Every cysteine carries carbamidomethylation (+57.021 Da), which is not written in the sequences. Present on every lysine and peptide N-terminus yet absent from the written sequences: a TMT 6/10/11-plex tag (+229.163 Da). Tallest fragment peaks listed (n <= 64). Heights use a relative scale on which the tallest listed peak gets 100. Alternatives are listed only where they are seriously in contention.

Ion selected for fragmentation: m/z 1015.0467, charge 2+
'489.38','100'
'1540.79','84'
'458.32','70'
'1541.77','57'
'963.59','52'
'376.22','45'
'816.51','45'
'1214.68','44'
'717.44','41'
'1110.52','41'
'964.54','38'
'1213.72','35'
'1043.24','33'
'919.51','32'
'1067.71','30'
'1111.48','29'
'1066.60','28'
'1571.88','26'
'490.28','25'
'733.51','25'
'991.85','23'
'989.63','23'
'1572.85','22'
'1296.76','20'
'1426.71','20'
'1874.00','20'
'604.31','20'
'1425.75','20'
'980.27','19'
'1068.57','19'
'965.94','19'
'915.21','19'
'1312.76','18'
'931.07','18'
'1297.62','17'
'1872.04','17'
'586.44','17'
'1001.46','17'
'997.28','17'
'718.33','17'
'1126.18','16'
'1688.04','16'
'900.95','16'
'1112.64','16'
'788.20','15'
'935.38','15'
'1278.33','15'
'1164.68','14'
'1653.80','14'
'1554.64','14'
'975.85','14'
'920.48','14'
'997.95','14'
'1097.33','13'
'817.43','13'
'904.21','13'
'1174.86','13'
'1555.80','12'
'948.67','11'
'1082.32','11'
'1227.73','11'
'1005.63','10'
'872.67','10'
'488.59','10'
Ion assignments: 376.22 = y1, 489.38 = y2, 604.31 = y3, 733.51 = y4, 919.51 = y5, 1066.60 = y6, 1213.72 = y7, 1312.76 = y8, 1571.88 = y10, 458.32 = b2, 586.44 = b3, 717.44 = b4, 816.51 = b5, 963.59 = b6, 1110.52 = b7, 1296.76 = b8, 1425.75 = b9, 1540.79 = b10, 1653.80 = b11, 490.28 = y2 M+1, 718.33 = b4 M+1, 817.43 = b5 M+1, 920.48 = y5 M+1, 964.54 = b6 M+1, 1111.48 = b7 M+1, 1297.62 = b8 M+1, 1541.77 = b10 M+1, 1572.85 = y10 M+1
Plausible peptides:
1) LDQMVFFWEDIK	0.99
Mods: only the fixed ones; Chemical formula: C91[13C]8H147N17[15N]2O24S; Calculated monoisotopic mass: 2028.0796 Da; Intensity explained: 61%; Protein match: Microtubule-actin cross-linking factor 1, isoforms 6/7 (MACF1, O94854); Neutral mass: 2028.079 Da; Order not fixed by the main ion series: L1-D2

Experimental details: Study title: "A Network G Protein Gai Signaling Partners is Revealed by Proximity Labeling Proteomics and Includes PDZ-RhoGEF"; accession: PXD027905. The sample was prepared from Homo sapiens. The sample was digested using trypsin. Which instrument and fragmentation? Orbitrap Fusion and CID. The fragment scans are low resolution (about ±0.5 m/z).